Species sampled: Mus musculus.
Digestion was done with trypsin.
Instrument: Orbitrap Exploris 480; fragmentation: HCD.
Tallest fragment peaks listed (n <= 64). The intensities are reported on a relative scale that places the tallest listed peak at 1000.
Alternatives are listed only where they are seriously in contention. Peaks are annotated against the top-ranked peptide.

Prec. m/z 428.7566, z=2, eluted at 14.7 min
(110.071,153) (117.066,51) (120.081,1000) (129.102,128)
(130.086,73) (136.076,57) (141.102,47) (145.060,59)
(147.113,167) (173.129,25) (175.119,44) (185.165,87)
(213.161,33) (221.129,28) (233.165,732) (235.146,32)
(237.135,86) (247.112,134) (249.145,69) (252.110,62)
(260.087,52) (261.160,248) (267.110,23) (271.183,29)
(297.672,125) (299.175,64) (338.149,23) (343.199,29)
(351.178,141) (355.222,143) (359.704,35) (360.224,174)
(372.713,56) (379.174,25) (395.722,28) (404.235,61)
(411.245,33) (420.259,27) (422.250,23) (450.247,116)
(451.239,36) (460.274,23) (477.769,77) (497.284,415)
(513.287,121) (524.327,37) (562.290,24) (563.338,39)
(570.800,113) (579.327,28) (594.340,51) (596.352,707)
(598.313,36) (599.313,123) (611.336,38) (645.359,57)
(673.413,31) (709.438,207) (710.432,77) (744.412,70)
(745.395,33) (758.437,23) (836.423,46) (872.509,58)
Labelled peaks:
y1: 147.113
y5: 596.352
y6: 709.438
y6^2: 355.222
b2: 261.160
b3: 360.224
b4: 497.284
b4^2: 249.145
b5: 611.336
y1-18: 129.102
y1-17: 130.086
y3-17: 343.199
y5-17: 579.327
a2: 233.165
int LV-28: 185.165
int LV: 213.161
int VH: 237.135
int HN: 252.110
int VHN: 351.178
int VHNV: 450.247
immonium H: 110.071
immonium F: 120.081
Match: FLVHNVK
Estimated probability: 99%
Not ruled out: -
Mods: none | Elemental formula: C41H65N11O9 | Theoretical neutral mass: 855.4967 Da | Matched intensity: 69% | Bonds covered: 6 of 6 | Protein's organism: Mus musculus | Neutral mass: 855.499 Da | Order not shown by the fragments: none